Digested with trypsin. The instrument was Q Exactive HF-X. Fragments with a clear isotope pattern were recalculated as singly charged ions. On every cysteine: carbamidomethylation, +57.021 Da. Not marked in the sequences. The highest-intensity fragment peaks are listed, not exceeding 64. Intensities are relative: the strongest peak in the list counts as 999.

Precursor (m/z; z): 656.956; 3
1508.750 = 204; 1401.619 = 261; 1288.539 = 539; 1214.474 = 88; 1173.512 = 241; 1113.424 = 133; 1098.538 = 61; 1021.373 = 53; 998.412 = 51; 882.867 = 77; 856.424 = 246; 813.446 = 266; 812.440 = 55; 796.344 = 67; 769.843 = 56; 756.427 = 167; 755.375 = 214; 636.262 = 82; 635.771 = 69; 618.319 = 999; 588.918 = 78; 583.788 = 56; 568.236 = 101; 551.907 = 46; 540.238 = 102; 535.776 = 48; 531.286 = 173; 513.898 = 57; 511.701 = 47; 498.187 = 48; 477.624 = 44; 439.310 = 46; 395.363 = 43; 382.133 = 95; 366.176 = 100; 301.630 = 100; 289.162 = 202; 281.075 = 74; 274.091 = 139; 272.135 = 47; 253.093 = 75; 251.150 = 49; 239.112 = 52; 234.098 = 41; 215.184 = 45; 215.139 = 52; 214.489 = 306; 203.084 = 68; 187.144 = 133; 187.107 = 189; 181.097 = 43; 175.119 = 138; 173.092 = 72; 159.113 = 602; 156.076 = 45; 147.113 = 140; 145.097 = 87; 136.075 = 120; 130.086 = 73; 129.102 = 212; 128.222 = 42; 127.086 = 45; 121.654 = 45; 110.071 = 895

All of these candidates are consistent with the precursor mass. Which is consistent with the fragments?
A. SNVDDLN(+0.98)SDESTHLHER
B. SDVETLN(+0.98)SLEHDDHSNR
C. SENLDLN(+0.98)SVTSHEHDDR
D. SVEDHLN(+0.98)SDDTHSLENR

D
How many b and y ions match? 1 for A, 3 for B, 1 for C and 16 for D.

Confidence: high, 99%
Explained peaks:
imm. H 110.071
a2 159.113
y1 175.119
b2 187.107
int(TH) 239.112
int(HL) 251.150
int(DH) 253.093
y2-NH3 272.135
y2 289.162
int(DHL) 366.176
int(EDH) 382.133
y4 531.286
a5 540.238
y14^3 551.907
b5 568.236
y5 618.319
y11-H2O^2 635.771
y11-NH3^2 636.262
y6 755.375
y13^2 769.843
b7 796.344
y7 856.424
y15-H2O^2 882.867
b9 998.412
b10 1113.424
y10 1173.512
b11 1214.474
y11 1288.539
y12 1401.619